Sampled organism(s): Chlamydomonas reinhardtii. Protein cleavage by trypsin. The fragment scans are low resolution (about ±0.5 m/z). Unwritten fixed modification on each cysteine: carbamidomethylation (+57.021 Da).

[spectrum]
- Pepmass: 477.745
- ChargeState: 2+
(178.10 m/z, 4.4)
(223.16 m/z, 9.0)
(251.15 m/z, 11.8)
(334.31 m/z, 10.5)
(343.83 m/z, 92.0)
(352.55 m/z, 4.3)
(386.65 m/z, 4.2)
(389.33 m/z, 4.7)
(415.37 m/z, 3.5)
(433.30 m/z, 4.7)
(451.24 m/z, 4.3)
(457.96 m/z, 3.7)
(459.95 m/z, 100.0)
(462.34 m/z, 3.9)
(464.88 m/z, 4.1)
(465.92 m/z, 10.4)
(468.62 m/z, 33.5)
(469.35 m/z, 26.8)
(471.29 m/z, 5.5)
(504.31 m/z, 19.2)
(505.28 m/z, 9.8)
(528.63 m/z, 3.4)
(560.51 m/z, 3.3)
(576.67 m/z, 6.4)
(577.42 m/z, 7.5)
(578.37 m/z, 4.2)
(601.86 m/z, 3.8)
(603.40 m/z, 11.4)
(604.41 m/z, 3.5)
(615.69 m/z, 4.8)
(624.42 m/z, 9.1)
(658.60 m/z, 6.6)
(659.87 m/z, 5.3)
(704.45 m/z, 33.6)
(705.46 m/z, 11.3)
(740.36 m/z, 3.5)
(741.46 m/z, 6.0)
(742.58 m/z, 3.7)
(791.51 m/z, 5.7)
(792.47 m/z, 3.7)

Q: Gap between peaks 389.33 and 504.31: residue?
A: The gap amounts to 114.98; the matching residue is aspartate (D) at residue mass 115.03.

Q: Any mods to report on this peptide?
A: Modifications to report: none.

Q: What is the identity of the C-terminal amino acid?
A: Arginine, R.

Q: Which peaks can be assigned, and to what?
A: a2 (223.16), b2 (251.15), b3-H2O (334.31), y6-H2O²⁺ (343.83), y3 (389.33), b4-H2O (433.30), b4 (451.24), p-H2O²⁺ (468.62), y4 (504.31), y5 (603.40), y5 M+1 (604.41), y6 (704.45), y6 M+1 (705.46), y7 (791.51), y7 M+1 (792.47)

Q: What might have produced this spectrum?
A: YSTVDTLR [99%]

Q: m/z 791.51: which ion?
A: That peak, m/z 791.51, is y7: the last 7 residues (STVDTLR), charge 1+.

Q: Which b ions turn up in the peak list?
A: b2 and b4.